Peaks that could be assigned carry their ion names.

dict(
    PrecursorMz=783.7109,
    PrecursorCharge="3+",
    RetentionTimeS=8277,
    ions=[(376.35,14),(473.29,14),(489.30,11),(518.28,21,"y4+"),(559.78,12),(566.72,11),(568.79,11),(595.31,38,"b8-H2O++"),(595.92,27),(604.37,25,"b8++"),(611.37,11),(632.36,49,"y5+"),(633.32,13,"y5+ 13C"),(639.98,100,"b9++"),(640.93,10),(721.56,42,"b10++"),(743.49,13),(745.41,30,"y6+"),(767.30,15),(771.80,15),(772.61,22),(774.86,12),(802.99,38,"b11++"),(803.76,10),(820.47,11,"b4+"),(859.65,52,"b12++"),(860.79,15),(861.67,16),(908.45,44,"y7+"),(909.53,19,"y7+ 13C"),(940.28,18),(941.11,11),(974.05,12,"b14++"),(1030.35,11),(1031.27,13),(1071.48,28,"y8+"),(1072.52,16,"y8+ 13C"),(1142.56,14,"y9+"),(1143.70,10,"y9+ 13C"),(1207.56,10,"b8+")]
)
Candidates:
* [TMT6plex]-E[Carbamidomethyl]YQLNDSAAYYLNDLDR (prob. 30%)
* [TMT6plex]-EYQLND[Carbamidomethyl]SAAYYLNDLDR (prob. 10%)
* none of these (prob. 60%)
Localization is not certain.
Observed mass: 2348.111 Da

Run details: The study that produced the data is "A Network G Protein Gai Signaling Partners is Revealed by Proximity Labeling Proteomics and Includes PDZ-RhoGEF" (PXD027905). The specimen is from Homo sapiens. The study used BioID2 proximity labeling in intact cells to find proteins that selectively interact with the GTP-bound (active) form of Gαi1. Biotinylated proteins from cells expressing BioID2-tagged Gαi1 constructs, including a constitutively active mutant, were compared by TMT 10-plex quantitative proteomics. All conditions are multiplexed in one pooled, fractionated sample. The protein sample was treated with trypsin for digestion. The instrument in this experiment was Orbitrap Fusion; ions were fragmented by CID. The fragment scans are low resolution (about ±0.5 m/z).